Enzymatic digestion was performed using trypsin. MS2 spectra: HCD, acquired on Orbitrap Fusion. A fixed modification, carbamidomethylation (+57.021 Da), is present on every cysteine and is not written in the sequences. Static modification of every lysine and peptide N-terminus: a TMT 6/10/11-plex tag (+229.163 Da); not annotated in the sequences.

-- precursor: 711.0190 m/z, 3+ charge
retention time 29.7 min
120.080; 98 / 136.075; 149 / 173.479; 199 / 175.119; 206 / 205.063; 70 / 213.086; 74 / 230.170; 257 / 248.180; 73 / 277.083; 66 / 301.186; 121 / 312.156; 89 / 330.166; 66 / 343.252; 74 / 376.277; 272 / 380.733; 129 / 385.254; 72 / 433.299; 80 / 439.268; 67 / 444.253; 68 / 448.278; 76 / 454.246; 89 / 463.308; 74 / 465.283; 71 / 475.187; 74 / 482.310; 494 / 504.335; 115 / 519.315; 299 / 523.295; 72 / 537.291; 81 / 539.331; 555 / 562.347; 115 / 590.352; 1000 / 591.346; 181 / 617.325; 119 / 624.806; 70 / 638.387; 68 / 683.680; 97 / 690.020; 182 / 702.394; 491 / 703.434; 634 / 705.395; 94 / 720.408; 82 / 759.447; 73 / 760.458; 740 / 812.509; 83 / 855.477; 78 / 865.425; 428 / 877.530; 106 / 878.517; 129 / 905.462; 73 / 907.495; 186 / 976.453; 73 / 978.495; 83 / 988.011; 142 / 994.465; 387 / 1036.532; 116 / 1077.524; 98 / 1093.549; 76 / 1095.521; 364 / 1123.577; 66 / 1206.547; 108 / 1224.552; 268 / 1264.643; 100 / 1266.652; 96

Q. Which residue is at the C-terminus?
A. It is arginine (R).

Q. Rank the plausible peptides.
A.
#1 FAAALGM(ox)ETEM(diox)YGPPLR - very likely

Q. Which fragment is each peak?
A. 120.080 -> immonium F, 136.075 -> immonium Y, 175.119 -> y1, 205.063 -> int. GM(ox), 230.170 -> intact tag, 277.083 -> int. M(ox)E, 385.254 -> y3, 448.278 -> b2, 465.283 -> y4-NH3, 482.310 -> y4, 519.315 -> b3, 539.331 -> y5, 590.352 -> b4, 702.394 -> y6, 703.434 -> b5, 760.458 -> b6, 865.425 -> y7, 907.495 -> b7, 976.453 -> y8-H2O, 994.465 -> y8, 1036.532 -> b8, 1095.521 -> y9, 1206.547 -> y10-H2O, 1224.552 -> y10